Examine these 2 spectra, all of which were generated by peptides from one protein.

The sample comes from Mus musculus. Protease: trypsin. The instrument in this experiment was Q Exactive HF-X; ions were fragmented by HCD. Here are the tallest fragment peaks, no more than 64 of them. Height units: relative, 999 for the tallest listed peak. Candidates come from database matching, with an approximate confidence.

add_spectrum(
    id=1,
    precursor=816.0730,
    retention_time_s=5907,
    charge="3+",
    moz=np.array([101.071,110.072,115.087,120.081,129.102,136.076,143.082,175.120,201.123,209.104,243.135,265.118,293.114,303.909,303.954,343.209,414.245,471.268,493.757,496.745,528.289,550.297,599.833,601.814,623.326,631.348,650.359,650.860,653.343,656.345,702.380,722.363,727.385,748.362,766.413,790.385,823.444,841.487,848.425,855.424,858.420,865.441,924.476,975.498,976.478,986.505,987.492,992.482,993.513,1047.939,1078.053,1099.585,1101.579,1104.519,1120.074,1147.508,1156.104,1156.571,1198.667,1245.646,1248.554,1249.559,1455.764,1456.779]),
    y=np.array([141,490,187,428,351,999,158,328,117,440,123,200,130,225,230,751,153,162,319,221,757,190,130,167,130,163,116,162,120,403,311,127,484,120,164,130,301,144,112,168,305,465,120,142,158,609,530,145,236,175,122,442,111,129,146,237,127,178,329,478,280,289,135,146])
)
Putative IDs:
1. RPNGDILGYLVTC[Carbamidomethyl]EMAQGGAPAR (prob. 99%)
Assignments: [(101.071, "imm. Q"), (136.076, "imm. Y"), (175.120, "y1"), (201.123, "internal VT"), (343.209, "y3"), (414.245, "y4"), (471.268, "y5"), (493.757, "b9(2+)"), (528.289, "y6"), (550.297, "b10(2+)"), (599.833, "b11(2+)"), (650.359, "b12(2+)"), (650.860, "b12(2+) iso1"), (653.343, "b6"), (656.345, "y7"), (727.385, "y8"), (766.413, "b7"), (823.444, "b8"), (858.420, "y9"), (986.505, "b9"), (1099.585, "b10"), (1147.508, "y11"), (1198.667, "b11"), (1248.554, "y12"), (1249.559, "y12 iso1")]

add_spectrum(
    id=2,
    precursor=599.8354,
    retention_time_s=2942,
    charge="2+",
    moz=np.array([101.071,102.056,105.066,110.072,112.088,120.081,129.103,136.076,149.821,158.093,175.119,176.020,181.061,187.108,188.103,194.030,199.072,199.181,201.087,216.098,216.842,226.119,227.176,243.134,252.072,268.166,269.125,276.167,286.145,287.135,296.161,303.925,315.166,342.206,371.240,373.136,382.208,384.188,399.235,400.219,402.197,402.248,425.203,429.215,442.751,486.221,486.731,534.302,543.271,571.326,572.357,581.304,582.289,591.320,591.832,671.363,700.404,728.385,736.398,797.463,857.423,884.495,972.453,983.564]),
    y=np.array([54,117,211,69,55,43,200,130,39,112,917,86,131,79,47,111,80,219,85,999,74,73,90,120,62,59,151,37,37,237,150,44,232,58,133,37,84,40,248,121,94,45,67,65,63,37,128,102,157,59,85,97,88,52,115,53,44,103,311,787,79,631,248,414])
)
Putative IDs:
1. SQVSPQGLQVR (prob. 90%)
Assignments: [(101.071, "imm. Q"), (112.088, "imm. R-NH3"), (158.093, "y1-NH3"), (175.119, "y1"), (187.108, "internal VS"), (188.103, "a2"), (199.072, "b2-NH3"), (216.098, "b2"), (226.119, "internal PQ"), (315.166, "b3"), (384.188, "b4-H2O"), (399.235, "y7(2+)"), (402.197, "b4"), (402.248, "y3"), (442.751, "y8(2+)"), (572.357, "y5"), (591.320, "precursor-NH3(2+)"), (700.404, "y6"), (797.463, "y7"), (884.495, "y8"), (983.564, "y9")]

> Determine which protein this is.
Integrin beta-4 (Itgb4, A2A863).